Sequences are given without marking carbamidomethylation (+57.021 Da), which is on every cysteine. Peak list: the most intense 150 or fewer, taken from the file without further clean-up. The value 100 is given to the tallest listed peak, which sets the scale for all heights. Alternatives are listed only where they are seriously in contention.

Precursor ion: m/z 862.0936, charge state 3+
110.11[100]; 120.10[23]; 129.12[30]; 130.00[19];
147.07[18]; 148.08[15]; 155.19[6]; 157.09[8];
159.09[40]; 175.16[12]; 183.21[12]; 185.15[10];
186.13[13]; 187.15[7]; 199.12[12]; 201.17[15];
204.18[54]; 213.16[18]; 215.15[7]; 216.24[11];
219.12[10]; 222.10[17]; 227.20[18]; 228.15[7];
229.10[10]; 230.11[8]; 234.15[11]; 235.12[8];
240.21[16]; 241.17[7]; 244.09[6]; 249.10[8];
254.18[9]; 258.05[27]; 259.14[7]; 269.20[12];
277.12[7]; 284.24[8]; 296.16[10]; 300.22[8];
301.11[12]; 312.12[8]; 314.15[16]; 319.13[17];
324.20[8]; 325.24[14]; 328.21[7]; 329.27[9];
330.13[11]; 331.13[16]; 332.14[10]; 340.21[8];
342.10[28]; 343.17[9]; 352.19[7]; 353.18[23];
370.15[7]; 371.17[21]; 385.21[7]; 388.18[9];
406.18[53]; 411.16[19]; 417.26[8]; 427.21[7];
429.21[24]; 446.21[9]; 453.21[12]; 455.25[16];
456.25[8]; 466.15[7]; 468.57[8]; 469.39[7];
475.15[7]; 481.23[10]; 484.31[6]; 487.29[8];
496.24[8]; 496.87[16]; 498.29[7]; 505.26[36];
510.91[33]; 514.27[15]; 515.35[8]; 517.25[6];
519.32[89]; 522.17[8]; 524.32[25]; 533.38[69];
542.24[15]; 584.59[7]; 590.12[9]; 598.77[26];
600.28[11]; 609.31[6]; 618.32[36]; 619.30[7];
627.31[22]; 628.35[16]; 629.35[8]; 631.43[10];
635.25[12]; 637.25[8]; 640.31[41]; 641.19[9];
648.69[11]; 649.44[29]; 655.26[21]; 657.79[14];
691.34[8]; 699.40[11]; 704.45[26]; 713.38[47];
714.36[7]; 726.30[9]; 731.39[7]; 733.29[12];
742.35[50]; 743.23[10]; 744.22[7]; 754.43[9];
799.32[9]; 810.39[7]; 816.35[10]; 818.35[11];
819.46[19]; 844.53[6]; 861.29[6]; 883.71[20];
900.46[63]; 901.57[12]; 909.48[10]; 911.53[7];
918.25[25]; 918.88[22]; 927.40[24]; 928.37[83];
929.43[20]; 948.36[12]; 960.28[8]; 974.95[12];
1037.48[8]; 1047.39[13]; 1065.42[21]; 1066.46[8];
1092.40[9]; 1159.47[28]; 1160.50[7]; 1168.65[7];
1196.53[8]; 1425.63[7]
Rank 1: RPNLFNWHMTQPDESILVSDGK
Estimated confidence: 99%
Also possible: -
Mods: none | Elemental formula: C114H174N32O35S | Calculated mass: 2583.2540 Da | Mass error: +1.9 ppm | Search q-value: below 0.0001 | Measured neutral mass: 2583.259 Da | Residues whose order the peaks leave open: R1-P2, N3-L4, F5-N6, P12-D13
Fragment ions: 110.11 H immonium, 120.10 F immonium, 129.12 a1 or y1-H2O, 147.07 y1, 159.09 W immonium, 186.13 y2-H2O, 204.18 y2, 254.18 b2, 301.11 y3-H2O, 319.13 y3, 340.21 a3, 388.18 y4-H2O, 406.18 y4, 481.23 b4, 487.29 y5-H2O, 505.26 y5, 533.38 b8^2, 598.77 b9^2, 618.32 y6, 619.30 y6+i, 649.44 b10^2, 704.45 b11-H2O^2, 713.38 b11^2, 731.39 y7, 742.35 b6, 743.23 b6+i, 818.35 y8, 819.46 b13^2, 900.46 a7, 911.53 b7-NH3, 927.40 b15^2, 928.37 b7, 974.95 b16-H2O^2, 1037.48 a8, 1065.42 b8, 1066.46 b8+i, 1159.47 y11, 1160.50 y11+i, 1196.53 b9, 1425.63 b11

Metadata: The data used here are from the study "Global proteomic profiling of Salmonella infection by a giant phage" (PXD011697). Species: Salmonella phage SPN3US. Recorded for this sample: material: cells; medium: M9CA medium with glucose. Proteins were subjected to digestion with trypsin. Instrument: Orbitrap Fusion Lumos. Fragment m/z values are accurate only to about 0.5.